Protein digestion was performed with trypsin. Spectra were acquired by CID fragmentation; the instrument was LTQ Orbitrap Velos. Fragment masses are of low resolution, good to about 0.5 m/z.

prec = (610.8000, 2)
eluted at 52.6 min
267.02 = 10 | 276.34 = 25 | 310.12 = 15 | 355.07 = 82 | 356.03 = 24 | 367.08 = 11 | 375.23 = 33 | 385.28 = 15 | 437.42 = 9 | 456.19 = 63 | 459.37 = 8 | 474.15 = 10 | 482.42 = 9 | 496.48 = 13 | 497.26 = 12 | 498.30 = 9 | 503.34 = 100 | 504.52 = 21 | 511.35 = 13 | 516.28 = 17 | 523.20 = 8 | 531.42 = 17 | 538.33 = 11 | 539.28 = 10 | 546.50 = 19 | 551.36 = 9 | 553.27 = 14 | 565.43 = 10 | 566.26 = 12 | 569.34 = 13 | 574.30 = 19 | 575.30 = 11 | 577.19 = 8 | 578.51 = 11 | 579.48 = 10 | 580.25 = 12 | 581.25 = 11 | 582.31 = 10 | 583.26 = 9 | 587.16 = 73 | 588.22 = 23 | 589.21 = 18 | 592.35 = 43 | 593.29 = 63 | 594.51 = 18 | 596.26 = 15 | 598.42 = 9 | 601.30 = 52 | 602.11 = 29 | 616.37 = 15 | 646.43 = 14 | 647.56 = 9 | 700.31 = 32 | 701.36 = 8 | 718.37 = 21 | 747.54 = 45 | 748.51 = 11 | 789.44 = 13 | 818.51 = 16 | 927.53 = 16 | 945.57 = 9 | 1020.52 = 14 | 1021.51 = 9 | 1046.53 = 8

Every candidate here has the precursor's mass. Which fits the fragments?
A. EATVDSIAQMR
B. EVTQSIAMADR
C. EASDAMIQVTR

Result: C, EASDAMIQVTR. b and y ions with a match: 5 for A, 3 for B and 12 for C.

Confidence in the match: 99%
Annotation:
- y4+, 503.34
- b5-H2O+, 456.19
- parent-H2O++, 601.30
- y6+, 747.54
- y3+, 375.23
- b7-H2O+, 700.31
- y2+, 276.34
- b7+, 718.37
- y4+ iso1, 504.52
- y10++, 546.50
- y7+, 818.51
- b9-H2O+, 927.53
- b4-H2O+, 385.28
- y5+, 616.37
- y9+, 1020.52
- y6+ iso1, 748.51
- b5+, 474.15
- b9+, 945.57
- y9+ iso1, 1021.51
- y5-H2O+, 598.42
- b10+, 1046.53
- b7-H2O+ iso1, 701.36